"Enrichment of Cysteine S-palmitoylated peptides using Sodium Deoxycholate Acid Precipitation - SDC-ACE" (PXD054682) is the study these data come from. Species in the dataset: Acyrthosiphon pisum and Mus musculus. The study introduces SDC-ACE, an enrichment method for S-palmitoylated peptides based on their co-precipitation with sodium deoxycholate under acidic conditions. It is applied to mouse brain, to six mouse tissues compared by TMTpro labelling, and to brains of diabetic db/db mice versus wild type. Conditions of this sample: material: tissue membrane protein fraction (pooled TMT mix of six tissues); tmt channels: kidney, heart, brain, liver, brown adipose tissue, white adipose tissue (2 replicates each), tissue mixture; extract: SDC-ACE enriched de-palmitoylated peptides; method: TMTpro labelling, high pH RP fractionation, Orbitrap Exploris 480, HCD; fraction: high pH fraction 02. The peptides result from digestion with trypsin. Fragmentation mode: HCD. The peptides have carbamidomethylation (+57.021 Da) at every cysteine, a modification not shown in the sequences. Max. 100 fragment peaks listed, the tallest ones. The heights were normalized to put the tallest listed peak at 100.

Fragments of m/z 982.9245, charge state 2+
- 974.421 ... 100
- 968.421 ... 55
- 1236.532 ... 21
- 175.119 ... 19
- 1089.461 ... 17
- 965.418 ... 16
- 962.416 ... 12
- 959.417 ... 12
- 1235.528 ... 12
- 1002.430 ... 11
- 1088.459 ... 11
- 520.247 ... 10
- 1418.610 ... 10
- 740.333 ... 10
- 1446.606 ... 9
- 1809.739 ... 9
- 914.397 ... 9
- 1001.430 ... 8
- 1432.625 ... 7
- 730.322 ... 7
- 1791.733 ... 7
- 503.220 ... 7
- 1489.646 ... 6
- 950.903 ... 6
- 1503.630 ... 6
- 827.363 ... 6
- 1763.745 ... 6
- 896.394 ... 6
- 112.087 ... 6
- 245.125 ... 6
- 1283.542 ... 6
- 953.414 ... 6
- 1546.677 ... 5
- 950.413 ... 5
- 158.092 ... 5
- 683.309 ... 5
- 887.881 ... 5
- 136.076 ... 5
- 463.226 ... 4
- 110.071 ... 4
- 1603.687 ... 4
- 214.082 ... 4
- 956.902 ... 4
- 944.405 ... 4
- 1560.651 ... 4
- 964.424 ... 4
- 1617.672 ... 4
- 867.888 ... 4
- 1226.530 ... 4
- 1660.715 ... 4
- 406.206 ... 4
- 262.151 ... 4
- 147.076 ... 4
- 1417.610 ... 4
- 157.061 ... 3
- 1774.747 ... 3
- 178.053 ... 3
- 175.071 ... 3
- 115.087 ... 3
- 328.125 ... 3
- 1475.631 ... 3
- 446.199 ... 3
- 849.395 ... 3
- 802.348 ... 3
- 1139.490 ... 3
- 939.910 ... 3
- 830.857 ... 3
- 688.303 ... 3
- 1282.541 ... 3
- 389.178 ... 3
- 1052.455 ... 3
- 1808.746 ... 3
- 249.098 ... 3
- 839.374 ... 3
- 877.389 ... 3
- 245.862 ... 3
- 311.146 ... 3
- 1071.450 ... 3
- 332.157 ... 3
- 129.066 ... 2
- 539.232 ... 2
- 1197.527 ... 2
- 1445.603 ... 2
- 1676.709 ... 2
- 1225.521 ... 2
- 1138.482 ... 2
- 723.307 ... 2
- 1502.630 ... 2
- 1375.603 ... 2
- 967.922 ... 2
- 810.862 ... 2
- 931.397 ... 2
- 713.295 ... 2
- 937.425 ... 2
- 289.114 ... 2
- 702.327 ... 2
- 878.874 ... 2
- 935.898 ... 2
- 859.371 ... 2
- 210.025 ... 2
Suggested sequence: SSGGGGGGGRFSSSSGYGGGSSR
Confidence: very high, 99%
Next best: n/a
Modifications: none; Precursor error: -1.2 ppm; Share of listed intensity explained: 46%; Bonds covered: 14 of 22; Source protein: Keratin, type I cytoskeletal 9 (KRT9, P35527); Location: 37-59; Taxon: Homo sapiens; Termini: one end was not made by the enzyme; Order not fixed by the main ion series: G5-R10, G20-S21
Identified fragments: {"112.09": "imm(R-NH3)", "136.08": "imm(Y)", "147.08": "a(2)", "157.06": "b(2)-H2O", "158.09": "y(1)-NH3", "175.07": "b(2)", "175.12": "y(1)", "214.08": "b(3)-H2O", "245.13": "y(2)-NH3", "262.15": "y(2)", "289.11": "b(4)", "328.13": "b(5)-H2O", "332.16": "y(3)-NH3", "389.18": "y(4)-NH3", "406.21": "y(4)", "446.20": "y(5)-NH3", "463.23": "y(5)", "503.22": "y(6)-NH3", "520.25": "y(6)", "683.31": "y(7)", "702.33": "a(10)", "713.30": "b(10)-NH3", "723.31": "b(17) 2+", "730.32": "b(10)", "740.33": "y(8)", "827.36": "y(9)", "849.40": "a(11)", "877.39": "b(11)", "914.40": "y(10)", "964.42": "b(12)", "974.42": "prec-NH3 2+", "1001.43": "y(11)", "1088.46": "y(12)", "1138.48": "b(14)", "1139.49": "b(14) 13C", "1197.53": "a(15)", "1225.52": "b(15)", "1235.53": "y(13)", "1282.54": "b(16)", "1417.61": "a(17)", "1445.60": "b(17)", "1502.63": "b(18)"}